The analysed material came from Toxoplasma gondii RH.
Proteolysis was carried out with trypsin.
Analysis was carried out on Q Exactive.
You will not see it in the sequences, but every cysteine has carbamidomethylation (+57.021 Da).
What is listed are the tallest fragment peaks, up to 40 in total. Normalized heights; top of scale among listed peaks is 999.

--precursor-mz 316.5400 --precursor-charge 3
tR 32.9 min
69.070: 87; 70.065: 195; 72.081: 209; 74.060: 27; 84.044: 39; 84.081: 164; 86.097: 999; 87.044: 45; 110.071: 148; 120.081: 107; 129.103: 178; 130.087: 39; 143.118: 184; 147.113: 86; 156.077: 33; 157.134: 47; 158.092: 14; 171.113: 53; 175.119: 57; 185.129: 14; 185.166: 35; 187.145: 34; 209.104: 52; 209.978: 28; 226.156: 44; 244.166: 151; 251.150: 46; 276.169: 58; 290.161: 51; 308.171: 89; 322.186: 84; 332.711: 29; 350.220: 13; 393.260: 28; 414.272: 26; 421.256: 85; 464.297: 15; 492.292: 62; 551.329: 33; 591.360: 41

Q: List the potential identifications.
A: IAVLHAVPK (prob. 99%)

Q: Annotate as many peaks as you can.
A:
mz,ion
147.113,y1
74.060,y1++
244.166,y2
414.272,y4
551.329,y5
276.169,y5++
332.711,y6++
185.129,b2
129.103,y1-H2O
130.087,y1-NH3
226.156,y2-H2O
157.134,a2
143.118,int. AV-CO
171.113,int. AV
209.104,int. HA
251.150,int. LH
308.171,int. HAV
322.186,int. LHA
350.220,int. VLH
421.256,int. AVLH
70.065,imm. P
72.081,imm. V
84.081,imm. K-NH3
86.097,imm. L/I
110.071,imm. H